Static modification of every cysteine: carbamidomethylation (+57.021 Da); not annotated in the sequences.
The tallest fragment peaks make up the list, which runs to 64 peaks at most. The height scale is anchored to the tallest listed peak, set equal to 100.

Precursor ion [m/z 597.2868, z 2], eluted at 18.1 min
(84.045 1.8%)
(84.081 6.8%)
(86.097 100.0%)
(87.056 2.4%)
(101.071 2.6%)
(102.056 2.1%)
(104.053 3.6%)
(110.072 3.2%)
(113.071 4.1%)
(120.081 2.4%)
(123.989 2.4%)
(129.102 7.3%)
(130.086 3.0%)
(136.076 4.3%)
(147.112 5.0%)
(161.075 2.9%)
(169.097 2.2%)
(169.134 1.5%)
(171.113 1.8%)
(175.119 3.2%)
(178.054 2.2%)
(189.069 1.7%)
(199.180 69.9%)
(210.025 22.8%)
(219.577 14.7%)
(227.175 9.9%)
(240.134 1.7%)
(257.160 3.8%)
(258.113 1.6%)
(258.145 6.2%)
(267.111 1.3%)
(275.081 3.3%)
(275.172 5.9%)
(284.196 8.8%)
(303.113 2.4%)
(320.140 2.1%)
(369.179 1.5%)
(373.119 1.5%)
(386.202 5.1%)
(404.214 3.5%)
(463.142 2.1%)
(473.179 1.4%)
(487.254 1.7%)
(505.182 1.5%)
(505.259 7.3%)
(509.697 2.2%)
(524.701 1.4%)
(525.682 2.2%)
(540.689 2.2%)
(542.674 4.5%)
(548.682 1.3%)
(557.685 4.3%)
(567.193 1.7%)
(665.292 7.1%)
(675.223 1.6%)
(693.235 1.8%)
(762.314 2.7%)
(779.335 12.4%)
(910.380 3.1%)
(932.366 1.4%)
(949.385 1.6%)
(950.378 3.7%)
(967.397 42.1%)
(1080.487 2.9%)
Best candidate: LIGMNCTEQK
Certainty: 0.99
Mods: only the fixed ones; Elemental formula: C48H84N14O17S2; Precursor mass error: +0.9 ppm; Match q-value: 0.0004; Taxon: Plasmodium falciparum; Neutral mass: 1192.559 Da
Ions assigned:
86.097  imm. L/I
199.180  a2
967.397  y8
779.335  y6
227.175  b2
284.196  b3
129.102  y1-H2O
505.259  y4
665.292  y5
84.081  imm. K-NH3
258.145  y2-NH3
275.172  y2
386.202  y3-H2O
147.112  y1
257.160  y2-H2O
950.378  y8-NH3
104.053  imm. M
404.214  y3
275.081  int NC
910.380  y7
130.086  y1-NH3
161.075  int GM-CO
1080.487  y9
762.314  y6-NH3
101.071  imm. Q
303.113  int GMN
87.056  imm. N
102.056  imm. E
463.142  int GMNC
84.045  imm. E-H2O
171.113  int IG
189.069  int GM
487.254  y4-H2O
949.385  y8-H2O

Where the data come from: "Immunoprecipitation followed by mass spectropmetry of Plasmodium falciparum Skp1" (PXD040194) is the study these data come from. Sample source (organism): Plasmodium falciparum 3D7. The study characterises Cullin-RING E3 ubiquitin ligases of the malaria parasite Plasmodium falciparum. Digestion enzyme: trypsin. Acquisition: HCD on Q Exactive HF.